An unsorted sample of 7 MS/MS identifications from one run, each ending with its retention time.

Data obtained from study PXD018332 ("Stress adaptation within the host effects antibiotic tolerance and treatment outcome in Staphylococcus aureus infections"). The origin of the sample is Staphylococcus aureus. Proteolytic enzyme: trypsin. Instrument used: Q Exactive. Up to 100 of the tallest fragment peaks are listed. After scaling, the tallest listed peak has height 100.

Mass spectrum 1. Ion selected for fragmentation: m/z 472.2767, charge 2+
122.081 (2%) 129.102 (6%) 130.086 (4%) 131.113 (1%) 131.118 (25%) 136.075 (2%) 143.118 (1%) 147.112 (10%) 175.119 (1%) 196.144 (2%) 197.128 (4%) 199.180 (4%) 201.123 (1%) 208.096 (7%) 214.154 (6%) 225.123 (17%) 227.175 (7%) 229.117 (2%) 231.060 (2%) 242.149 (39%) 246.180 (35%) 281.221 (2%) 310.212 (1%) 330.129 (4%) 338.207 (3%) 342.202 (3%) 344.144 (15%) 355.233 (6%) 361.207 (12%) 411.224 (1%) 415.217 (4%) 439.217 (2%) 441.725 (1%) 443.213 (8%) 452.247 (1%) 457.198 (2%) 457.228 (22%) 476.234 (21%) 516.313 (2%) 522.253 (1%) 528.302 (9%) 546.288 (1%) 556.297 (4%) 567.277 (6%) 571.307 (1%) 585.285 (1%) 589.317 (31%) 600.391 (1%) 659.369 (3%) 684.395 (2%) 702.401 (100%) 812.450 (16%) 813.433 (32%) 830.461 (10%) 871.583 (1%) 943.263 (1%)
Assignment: LQLLDDVK 99%
Annotated peaks: 129.10 y1-H2O | 130.09 y1-NH3 | 147.11 y1 | 199.18 int. LL-CO | 201.12 int. LD-CO | 214.15 a2 | 225.12 b2-NH3 | 227.18 int. LL | 229.12 int. LD | 231.06 int. DD | 242.15 b2 | 246.18 y2 | 330.13 int. DDV | 338.21 b3-NH3 | 342.20 int. LLD | 344.14 int. LDD | 355.23 b3 | 361.21 y3 | 443.21 int. LDDV | 457.23 int. LLDD | 476.23 y4 | 571.31 y5-H2O | 589.32 y5 | 684.40 y6-H2O | 702.40 y6 | 812.45 y7-H2O | 813.43 y7-NH3 | 830.46 y7
tR = 47.6 min

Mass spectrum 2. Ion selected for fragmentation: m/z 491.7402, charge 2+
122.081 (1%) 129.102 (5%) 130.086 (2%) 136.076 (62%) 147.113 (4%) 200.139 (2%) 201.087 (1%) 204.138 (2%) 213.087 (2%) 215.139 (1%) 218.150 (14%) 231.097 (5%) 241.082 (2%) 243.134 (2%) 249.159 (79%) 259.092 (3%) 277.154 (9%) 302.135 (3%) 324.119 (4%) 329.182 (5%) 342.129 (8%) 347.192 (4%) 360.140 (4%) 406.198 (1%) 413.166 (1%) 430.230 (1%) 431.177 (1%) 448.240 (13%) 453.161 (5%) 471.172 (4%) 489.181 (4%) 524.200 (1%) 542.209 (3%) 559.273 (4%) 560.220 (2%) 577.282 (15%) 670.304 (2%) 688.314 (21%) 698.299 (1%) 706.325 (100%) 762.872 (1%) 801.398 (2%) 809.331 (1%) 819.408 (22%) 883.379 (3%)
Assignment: YIEETEAK 99%
Annotated peaks: 129.10 y1-H2O | 130.09 y1-NH3 | 136.08 Y immonium | 147.11 y1 | 200.14 y2-H2O | 201.09 int. EA | 213.09 int. ET-H2O | 215.14 int. IE-CO | 218.15 y2 | 231.10 int. ET | 241.08 int. EE-H2O | 243.13 int. IE | 249.16 a2 | 259.09 int. EE | 277.15 b2 | 302.14 int. TEA | 329.18 y3-H2O | 342.13 int. EET-H2O | 347.19 y3 | 360.14 int. EET | 406.20 b3 | 430.23 y4-H2O | 431.18 int. ETEA | 448.24 y4 | 489.18 int. EETE | 559.27 y5-H2O | 577.28 y5 | 688.31 y6-H2O | 706.33 y6 | 801.40 y7-H2O | 819.41 y7
tR = 17.4 min

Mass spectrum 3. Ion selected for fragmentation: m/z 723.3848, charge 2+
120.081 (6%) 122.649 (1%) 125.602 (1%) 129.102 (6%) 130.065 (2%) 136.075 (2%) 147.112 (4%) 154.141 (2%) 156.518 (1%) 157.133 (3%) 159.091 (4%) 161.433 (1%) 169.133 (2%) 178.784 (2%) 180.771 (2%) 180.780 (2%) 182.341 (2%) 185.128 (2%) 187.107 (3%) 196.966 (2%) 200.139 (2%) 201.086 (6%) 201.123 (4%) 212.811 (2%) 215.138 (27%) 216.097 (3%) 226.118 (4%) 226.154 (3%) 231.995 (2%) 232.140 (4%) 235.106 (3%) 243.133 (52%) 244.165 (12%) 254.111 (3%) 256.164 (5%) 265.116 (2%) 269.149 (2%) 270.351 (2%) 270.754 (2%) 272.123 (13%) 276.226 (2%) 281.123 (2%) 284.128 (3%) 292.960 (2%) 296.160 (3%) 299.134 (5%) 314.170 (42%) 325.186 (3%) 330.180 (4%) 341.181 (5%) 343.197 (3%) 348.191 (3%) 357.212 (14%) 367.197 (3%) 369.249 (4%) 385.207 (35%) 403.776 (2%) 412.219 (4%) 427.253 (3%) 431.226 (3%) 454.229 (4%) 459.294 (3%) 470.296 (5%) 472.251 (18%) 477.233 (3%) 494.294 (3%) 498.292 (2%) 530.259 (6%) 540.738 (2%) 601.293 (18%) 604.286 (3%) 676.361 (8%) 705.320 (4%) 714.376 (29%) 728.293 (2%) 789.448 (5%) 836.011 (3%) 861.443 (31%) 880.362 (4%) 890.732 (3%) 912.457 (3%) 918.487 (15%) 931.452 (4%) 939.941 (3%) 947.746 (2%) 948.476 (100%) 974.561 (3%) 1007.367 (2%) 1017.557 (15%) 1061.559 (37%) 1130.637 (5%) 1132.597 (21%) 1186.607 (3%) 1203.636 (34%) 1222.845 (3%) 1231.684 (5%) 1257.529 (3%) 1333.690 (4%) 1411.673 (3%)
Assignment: IEAAISFIENNPK 99%
Annotated peaks: 120.08 F immonium | 129.10 y1-H2O | 147.11 y1 | 157.13 int. AI-CO | 185.13 int. AI | 201.09 int. EA | 201.12 int. IS | 215.14 a2 | 226.15 y2-H2O | 235.11 int. SF | 243.13 b2 | 244.17 y2 | 254.11 int. EAA-H2O | 256.16 int. AAI | 272.12 int. EAA | 296.16 b3-H2O | 314.17 b3 | 330.18 int. ISF-H2O | 341.18 y3-NH3 | 343.20 int. AAIS | 348.19 int. ISF | 357.21 a4 | 367.20 b4-H2O | 385.21 b4 | 431.23 y7++ | 470.30 a5 | 472.25 y4 | 477.23 int. SFIE | 498.29 b5 | 601.29 y5 | 714.38 y6 | 861.44 y7 | 931.45 y8-NH3 | 948.48 y8 | 1061.56 y9 | 1132.60 y10 | 1186.61 y11-NH3 | 1203.64 y11
tR = 54.7 min

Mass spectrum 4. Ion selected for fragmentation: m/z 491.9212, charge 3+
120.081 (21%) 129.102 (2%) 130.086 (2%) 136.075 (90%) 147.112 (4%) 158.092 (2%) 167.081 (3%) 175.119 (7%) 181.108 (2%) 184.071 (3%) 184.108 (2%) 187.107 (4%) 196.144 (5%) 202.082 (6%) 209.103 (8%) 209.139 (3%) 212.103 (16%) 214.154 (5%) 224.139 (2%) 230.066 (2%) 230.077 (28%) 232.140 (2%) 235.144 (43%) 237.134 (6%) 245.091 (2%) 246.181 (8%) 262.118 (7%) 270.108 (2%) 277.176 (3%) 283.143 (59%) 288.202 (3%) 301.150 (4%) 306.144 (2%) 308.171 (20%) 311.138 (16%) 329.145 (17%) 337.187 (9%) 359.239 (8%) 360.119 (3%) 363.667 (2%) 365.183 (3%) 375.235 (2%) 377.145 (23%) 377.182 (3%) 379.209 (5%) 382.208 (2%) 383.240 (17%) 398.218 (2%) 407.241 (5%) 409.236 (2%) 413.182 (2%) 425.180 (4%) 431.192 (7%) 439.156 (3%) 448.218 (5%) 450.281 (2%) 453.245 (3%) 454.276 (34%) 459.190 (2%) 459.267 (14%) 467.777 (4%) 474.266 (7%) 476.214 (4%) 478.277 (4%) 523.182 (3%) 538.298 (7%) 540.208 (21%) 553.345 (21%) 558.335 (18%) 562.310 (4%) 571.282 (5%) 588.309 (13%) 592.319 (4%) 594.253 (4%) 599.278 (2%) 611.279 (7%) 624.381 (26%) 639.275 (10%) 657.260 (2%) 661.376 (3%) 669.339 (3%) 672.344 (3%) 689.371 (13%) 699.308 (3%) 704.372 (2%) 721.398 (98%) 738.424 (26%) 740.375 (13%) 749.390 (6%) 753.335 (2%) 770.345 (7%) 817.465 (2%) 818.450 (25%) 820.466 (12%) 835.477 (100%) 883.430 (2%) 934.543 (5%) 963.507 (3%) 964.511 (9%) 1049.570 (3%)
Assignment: YFNDVPNAVAHVK 99%
Annotated peaks: 120.08 F immonium | 129.10 y1-H2O | 130.09 y1-NH3 | 136.08 Y immonium | 147.11 y1 | 181.11 int. AH-CO | 184.11 int. PN-CO | 202.08 int. ND-CO | 209.10 int. AH | 209.14 int. HV-CO | 212.10 int. PN | 230.08 int. ND | 237.13 int. HV | 246.18 y2 | 262.12 int. FN | 277.18 y5++ | 283.14 a2 | 308.17 int. VAH | 311.14 b2 | 329.15 int. NDV | 377.15 int. FND | 379.21 int. AVAH | 382.21 int. VPNA | 383.24 y3 | 407.24 int. VAHV | 425.18 b3 | 453.25 int. PNAVA | 454.28 y4 | 459.27 y9-NH3++ | 467.78 y9++ | 476.21 int. FNDV | 523.18 b4-NH3 | 540.21 b4 | 553.35 y5 | 611.28 a5 | 624.38 y6 | 639.28 b5 | 721.40 y7-NH3 | 738.42 y7 | 818.45 y8-NH3 | 835.48 y8 | 934.54 y9 | 1049.57 y10
tR = 40.8 min

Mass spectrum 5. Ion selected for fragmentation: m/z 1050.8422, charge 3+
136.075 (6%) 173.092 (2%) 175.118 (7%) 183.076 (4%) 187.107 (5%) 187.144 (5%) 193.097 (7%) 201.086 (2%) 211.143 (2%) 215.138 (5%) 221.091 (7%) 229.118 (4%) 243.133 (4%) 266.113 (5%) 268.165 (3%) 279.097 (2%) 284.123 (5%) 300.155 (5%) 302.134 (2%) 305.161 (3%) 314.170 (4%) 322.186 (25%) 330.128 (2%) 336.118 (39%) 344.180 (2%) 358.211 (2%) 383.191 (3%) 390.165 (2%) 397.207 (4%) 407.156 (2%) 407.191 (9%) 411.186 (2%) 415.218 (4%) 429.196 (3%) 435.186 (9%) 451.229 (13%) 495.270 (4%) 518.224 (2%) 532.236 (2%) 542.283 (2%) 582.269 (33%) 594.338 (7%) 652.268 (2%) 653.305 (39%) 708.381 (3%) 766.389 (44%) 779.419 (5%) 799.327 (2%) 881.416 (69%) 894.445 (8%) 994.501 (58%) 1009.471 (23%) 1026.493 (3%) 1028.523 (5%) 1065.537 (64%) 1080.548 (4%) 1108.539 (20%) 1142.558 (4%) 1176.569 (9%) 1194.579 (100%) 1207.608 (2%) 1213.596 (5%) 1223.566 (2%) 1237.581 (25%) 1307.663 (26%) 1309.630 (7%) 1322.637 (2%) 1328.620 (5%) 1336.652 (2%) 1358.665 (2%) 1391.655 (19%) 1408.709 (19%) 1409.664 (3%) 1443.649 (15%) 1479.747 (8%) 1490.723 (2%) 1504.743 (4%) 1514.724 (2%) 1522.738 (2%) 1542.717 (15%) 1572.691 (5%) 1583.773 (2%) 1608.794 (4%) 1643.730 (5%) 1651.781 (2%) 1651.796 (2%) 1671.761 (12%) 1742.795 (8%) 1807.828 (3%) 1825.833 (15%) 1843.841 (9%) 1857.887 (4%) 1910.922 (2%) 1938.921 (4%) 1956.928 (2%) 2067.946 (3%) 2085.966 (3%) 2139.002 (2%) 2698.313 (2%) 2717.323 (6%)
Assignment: GYDVPIFHVNADDVEATIEAIDIAMEFR 99%
Annotated peaks: 136.08 Y immonium | 173.09 int. AT | 175.12 y1 | 183.08 int. EA-H2O | 187.14 int. TI-CO | 193.10 a2 | 201.09 int. EA | 211.14 int. PI | 215.14 int. TI | 221.09 b2 | 229.12 int. VE | 243.13 int. IE | 279.10 int. YD | 284.12 int. EAT-H2O | 300.16 int. VEA | 302.13 int. EAT | 305.16 y2-NH3 | 314.17 int. IEA | 322.19 y2 | 330.13 int. DDV | 336.12 b3 | 344.18 int. TIE | 358.21 int. PIF | 407.19 a4 | 415.22 int. EATI | 429.20 int. EAID | 435.19 b4 | 451.23 y3 | 495.27 int. PIFH | 532.24 b5 | 582.27 y4 | 594.34 int. PIFHV | 653.31 y5 | 708.38 int. PIFHVN | 766.39 y6 | 881.42 y7 | 994.50 y8 | 1028.52 b9 | 1065.54 y9 | 1142.56 b10 | 1176.57 y10-H2O | 1194.58 y10 | 1213.60 b11 | 1307.66 y11 | 1328.62 b12 | 1358.67 y24++ | 1408.71 y12 | 1443.65 b13 | 1479.75 y13 | 1514.72 a14 | 1542.72 b14 | 1608.79 y14 | 1671.76 b15 | 1742.80 b16 | 1825.83 b17-H2O | 1843.84 b17 | 1938.92 b18-H2O | 1956.93 b18 | 2067.95 b19-H2O | 2085.97 b19 | 2139.00 b20-H2O | 2698.31 y24-H2O
tR = 100.8 min

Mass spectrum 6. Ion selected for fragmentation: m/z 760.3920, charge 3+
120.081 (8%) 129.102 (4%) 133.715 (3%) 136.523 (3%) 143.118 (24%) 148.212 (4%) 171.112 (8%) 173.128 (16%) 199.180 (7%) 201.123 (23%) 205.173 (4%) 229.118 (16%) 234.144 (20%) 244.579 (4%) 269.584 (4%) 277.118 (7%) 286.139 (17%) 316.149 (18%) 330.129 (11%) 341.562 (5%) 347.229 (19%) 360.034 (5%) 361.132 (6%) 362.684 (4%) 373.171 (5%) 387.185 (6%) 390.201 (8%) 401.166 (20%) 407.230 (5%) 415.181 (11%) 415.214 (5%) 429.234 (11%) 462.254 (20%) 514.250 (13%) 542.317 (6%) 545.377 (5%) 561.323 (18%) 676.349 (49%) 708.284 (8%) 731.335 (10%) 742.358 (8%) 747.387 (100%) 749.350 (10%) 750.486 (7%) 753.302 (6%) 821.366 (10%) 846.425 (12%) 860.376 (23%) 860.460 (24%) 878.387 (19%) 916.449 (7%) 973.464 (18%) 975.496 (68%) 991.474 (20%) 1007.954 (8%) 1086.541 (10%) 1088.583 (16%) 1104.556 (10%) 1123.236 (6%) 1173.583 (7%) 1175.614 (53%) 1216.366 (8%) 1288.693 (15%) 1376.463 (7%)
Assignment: GLDSGTAFEILSIDIADVDISK 99%
Annotated peaks: 120.08 F immonium | 129.10 y1-H2O | 143.12 a2 | 171.11 b2 | 173.13 int. LS-CO | 201.12 int. LS | 229.12 int. LD | 234.14 y2 | 277.12 int. FE | 286.14 b3 | 316.15 int. LDS | 330.13 int. DVD | 347.23 y3 | 361.13 int. DSGT | 373.17 b4 | 390.20 int. FEI | 401.17 int. ADVD | 415.18 int. DIAD | 429.23 int. LSID | 462.25 y4 | 561.32 y5 | 676.35 y6 | 731.34 b8-H2O | 747.39 y7 | 749.35 b8 | 860.38 b9-H2O | 878.39 b9 | 973.46 b10-H2O | 975.50 y9 | 991.47 b10 | 1086.54 b11-H2O | 1088.58 y10 | 1104.56 b11 | 1173.58 b12-H2O | 1175.61 y11 | 1288.69 y12
tR = 90.8 min

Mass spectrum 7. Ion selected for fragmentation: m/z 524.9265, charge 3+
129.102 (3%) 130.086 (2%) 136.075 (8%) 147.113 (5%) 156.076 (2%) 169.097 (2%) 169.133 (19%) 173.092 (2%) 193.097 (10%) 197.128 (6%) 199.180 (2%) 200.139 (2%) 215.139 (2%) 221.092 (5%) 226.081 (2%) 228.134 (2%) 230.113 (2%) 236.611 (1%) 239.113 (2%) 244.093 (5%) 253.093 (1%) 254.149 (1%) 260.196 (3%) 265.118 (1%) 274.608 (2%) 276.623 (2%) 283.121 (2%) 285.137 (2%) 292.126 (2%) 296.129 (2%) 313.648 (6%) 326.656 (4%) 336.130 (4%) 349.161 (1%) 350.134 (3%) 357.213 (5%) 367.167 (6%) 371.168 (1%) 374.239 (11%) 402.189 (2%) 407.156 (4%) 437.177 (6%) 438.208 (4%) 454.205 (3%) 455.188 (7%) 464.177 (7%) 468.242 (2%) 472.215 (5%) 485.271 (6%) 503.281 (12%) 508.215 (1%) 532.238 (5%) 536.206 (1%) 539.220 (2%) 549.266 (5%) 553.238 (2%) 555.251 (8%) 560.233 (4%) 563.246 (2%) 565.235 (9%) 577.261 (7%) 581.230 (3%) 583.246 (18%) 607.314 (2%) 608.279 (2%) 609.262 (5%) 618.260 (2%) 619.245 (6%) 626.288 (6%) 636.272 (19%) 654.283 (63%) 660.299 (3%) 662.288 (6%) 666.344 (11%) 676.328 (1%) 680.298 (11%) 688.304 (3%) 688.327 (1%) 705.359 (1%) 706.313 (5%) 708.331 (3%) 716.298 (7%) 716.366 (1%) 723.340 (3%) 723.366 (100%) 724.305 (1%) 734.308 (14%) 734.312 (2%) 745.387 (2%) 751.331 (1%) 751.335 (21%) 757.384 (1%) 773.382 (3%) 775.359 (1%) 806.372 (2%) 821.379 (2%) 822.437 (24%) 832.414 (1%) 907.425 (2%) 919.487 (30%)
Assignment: TDHTQAPVGYENIK 99%
Annotated peaks: 129.10 y1-H2O | 130.09 y1-NH3 | 136.08 Y immonium | 147.11 y1 | 169.10 int. AP | 169.13 int. PV-CO | 193.10 int. GY-CO | 197.13 int. PV | 200.14 int. NI-CO | 221.09 int. GY | 226.08 int. EN-H2O | 228.13 int. NI | 230.11 int. TQ | 239.11 int. HT | 244.09 int. EN | 253.09 int. DH | 254.15 int. PVG | 260.20 y2 | 283.12 b5-H2O++ | 292.13 b5++ | 336.13 b3-H2O | 350.13 int. GYE | 357.21 y3-NH3 | 367.17 b7-H2O++ | 374.24 y3 | 407.16 int. YEN | 437.18 b4-H2O | 438.21 int. HTQA | 455.19 b4 | 464.18 int. GYEN | 485.27 y4-H2O | 503.28 y4 | 555.25 a5 | 565.24 b5-H2O | 583.25 b5 | 626.29 a6 | 636.27 b6-H2O | 654.28 b6 | 660.30 int. PVGYEN | 666.34 y5 | 705.36 y6-H2O | 723.34 a7 | 723.37 y6 | 734.31 b7-NH3 | 751.34 b7 | 822.44 y7 | 907.43 b9 | 919.49 y8
tR = 28.0 min